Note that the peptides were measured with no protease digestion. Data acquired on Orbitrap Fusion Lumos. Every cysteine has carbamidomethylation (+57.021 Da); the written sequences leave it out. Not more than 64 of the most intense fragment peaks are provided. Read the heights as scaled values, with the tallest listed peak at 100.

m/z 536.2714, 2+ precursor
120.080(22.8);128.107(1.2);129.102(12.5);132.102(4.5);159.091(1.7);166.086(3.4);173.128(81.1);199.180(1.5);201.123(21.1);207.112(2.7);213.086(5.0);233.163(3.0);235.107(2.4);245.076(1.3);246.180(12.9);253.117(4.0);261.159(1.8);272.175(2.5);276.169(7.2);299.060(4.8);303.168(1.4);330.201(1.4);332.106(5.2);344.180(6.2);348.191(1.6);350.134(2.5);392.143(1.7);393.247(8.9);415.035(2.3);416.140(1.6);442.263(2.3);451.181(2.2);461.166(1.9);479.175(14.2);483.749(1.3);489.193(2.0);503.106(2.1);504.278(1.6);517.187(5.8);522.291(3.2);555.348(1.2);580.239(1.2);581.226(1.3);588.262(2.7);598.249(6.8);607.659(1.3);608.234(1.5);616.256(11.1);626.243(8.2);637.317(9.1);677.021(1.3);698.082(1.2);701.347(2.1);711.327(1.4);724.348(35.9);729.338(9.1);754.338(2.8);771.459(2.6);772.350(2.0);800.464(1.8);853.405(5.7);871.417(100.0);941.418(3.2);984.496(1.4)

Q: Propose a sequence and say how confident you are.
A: SLFSDEFKV [secure, 99%]

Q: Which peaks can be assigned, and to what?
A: y2 246.180, y3 393.247, y4 522.291, y5 637.317, y6 724.348, y7 871.417, y8 984.496, b2 201.123, b3 348.191, y4-H2O 504.278, y7-H2O 853.405, y8-H2O(2+) 483.749, a2 173.128, internal-FS-CO 207.112, internal-LF-CO 233.163, internal-FS 235.107, internal-DE 245.076, internal-LF 261.159, internal-FK 276.169, internal-SDE 332.106, internal-FSD 350.134, internal-DEF 392.143, internal-FSDE 479.175, imm F 120.080

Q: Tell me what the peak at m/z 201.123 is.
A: The peak at m/z 201.123 comes from b2, that is, the first 2 residues (SL), charge 1+.